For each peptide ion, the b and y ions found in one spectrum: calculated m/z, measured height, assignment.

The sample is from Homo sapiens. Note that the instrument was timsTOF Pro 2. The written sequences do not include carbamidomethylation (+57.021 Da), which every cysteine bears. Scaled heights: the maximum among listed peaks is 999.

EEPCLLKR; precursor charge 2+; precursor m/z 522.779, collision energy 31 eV
```text
259.092   165 = b2
303.214   118 = y2
416.298   222 = y3
529.382   739 = y4
689.413   999 = y5
786.465   803 = y6
```

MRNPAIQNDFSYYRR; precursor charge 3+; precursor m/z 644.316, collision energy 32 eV
```text
402.192   293 = b3
446.227   946 = y6²⁺
503.741   333 = y7²⁺
560.762   320 = y8²⁺
570.282   133 = b5
624.791   759 = y9²⁺
683.366   306 = b6
744.379   306 = y5
765.378   466 = y12²⁺
811.424   546 = b7
822.400   999 = y13²⁺
```

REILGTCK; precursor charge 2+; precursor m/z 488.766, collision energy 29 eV
```text
286.151   270 = b2
307.143   421 = y2
399.235   559 = b3
408.191   289 = y3
465.213   138 = y4
512.319   842 = b4
569.341   999 = b5
578.297   402 = y5
670.388   502 = b6
691.381   232 = y6
820.423   339 = y7
830.419   591 = b7
```

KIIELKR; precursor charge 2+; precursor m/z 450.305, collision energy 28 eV
```text
242.186   132 = b2
303.214   485 = y2
416.298   269 = y3
484.313   209 = b4
545.341   999 = y4
597.397   191 = b5
658.425   915 = y5
771.509   485 = y6
```

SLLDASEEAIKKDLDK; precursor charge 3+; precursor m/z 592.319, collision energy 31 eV
```text
314.207   200 = b3
375.224   419 = y3
429.234   276 = b4
465.785   428 = y8²⁺
490.251   219 = y4
500.271   657 = b5
530.306   428 = y9²⁺
594.827   685 = y10²⁺
618.346   95 = y5
638.343   742 = y11²⁺
673.862   951 = y12²⁺
716.346   542 = b7
731.375   704 = y13²⁺
746.441   105 = y6
787.917   999 = y14²⁺
859.525   628 = y7
930.562   419 = y8
1059.604   95 = y9
1188.647   95 = y10
1275.679   209 = y11
1461.743   238 = y13
```

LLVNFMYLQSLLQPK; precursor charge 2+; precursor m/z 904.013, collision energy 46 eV
```text
227.175   480 = b2
244.166   230 = y2
326.244   96 = b3
372.224   259 = y3
440.287   500 = b4
485.308   980 = y4
587.355   115 = b5
598.392   384 = y5
685.424   634 = y6
718.396   547 = b6
813.483   999 = y7
881.459   96 = b7
926.567   653 = y8
994.543   211 = b8
1089.630   423 = y9
1220.671   192 = y10
1322.718   259 = b11
1367.739   96 = y11
1481.782   115 = y12
1580.850   317 = y13
```

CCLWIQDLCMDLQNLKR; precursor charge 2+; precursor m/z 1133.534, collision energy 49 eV
```text
303.214   999 = y2
530.341   196 = y4
620.232   999 = b4
658.399   431 = y5
771.484   685 = y6
861.375   235 = b6
976.402   627 = b7
1017.551   215 = y8
1290.666   450 = y10
1405.693   450 = y11
1533.751   979 = y12
1646.835   196 = y13
```

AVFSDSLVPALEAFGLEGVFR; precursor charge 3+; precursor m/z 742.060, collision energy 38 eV
```text
421.256   471 = y3
478.277   258 = y4
607.320   999 = y5
720.356   359 = b7
720.404   292 = y6
777.425   505 = y7
987.515   112 = b10
1124.573   225 = y10
1405.747   404 = y13
```

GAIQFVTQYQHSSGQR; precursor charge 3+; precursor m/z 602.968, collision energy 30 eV
```text
336.165   140 = y6²⁺
360.199   340 = y3
447.231   413 = y4
481.726   366 = y8²⁺
517.277   67 = b5
534.263   999 = y5
545.755   460 = y9²⁺
596.279   646 = y10²⁺
616.345   153 = b6
637.320   326 = b11²⁺
645.813   480 = y11²⁺
671.322   513 = y6
719.347   393 = y12²⁺
752.863   153 = b14²⁺
783.376   80 = y13²⁺
799.381   546 = y7
962.444   426 = y8
1090.502   133 = y9
1191.550   340 = y10
1290.619   173 = y11
```

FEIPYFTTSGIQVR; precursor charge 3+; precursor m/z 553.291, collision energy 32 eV
```text
277.118   169 = b2
390.202   423 = b3
572.352   999 = y5
586.309   948 = y10²⁺
659.383   779 = y6
861.479   186 = y8
1008.547   169 = y9
```

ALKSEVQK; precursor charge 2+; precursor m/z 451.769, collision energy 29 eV
```text
400.255   999 = b4
503.282   419 = y4
590.314   161 = y5
628.366   161 = b6
718.409   806 = y6
```

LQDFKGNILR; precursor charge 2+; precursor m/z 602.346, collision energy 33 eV
```text
288.203   846 = y2
357.177   347 = b3
401.287   666 = y3
504.245   305 = b4
515.330   472 = y4
572.352   999 = y5
700.446   930 = y6
847.515   361 = y7
962.542   375 = y8
1090.600   153 = y9
```

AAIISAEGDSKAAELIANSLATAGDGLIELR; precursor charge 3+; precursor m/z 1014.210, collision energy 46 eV
```text
256.166   314 = b3
288.203   407 = y2
369.250   264 = b4
417.246   507 = y3
456.282   378 = b5
522.272   71 = b11²⁺
522.788   271 = y10²⁺
527.319   400 = b6
530.330   999 = y4
557.791   321 = b12²⁺
593.309   421 = b13²⁺
643.414   350 = y5
656.361   235 = b7
657.830   421 = b14²⁺
700.435   385 = y6
713.383   264 = b8
714.372   342 = b15²⁺
715.386   378 = y14²⁺
770.914   271 = b16²⁺
806.433   278 = b17²⁺
815.462   364 = y7
828.410   385 = b9
872.484   521 = y8
906.971   364 = b19²⁺
943.521   364 = y9
999.547   428 = y20²⁺
1043.537   193 = b11
1044.568   307 = y10
1114.574   78 = b12
1115.605   385 = y11
1185.611   257 = b13
1199.608   93 = b26²⁺
1228.690   250 = y12
1314.654   207 = b14
1315.722   78 = y13
1427.738   228 = b15
1429.765   264 = y14
1500.802   293 = y15
1540.822   271 = b16
1611.859   350 = b17
1613.886   114 = y16
```